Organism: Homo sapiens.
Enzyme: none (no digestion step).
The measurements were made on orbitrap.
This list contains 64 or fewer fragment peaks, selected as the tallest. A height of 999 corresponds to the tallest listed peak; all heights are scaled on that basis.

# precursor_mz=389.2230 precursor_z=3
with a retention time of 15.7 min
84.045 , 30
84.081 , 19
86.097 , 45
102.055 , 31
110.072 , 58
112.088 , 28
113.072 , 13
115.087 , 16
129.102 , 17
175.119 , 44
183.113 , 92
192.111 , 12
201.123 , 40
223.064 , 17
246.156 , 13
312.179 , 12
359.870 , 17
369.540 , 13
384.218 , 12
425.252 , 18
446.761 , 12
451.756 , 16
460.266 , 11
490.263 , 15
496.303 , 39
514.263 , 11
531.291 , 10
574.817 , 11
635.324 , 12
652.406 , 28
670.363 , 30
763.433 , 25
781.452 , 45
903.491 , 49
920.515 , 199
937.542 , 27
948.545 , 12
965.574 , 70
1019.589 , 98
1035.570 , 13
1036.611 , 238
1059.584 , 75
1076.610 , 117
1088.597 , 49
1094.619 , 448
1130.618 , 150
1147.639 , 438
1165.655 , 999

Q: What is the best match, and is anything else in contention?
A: EVRERIHRA
Probability: 99%

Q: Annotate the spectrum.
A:
- E-H2O immonium, 84.045
- L/I immonium, 86.097
- a1, 102.055
- H immonium, 110.072
- R-NH3 immonium, 112.088
- y3²⁺, 192.111
- a2, 201.123
- y2, 246.156
- b7-H2O²⁺, 451.756
- y7-H2O²⁺, 460.266
- y4, 496.303
- b4, 514.263
- y5, 652.406
- b5, 670.363
- y6-H2O, 763.433
- y6, 781.452
- b7-NH3, 903.491
- b7, 920.515
- y7, 937.542
- y8-NH3, 1019.589
- y8, 1036.611
- b8-NH3, 1059.584
- b8, 1076.610
- precursor, 1165.655

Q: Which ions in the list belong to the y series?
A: y2, y3, y4, y5, y6, y7 and y8.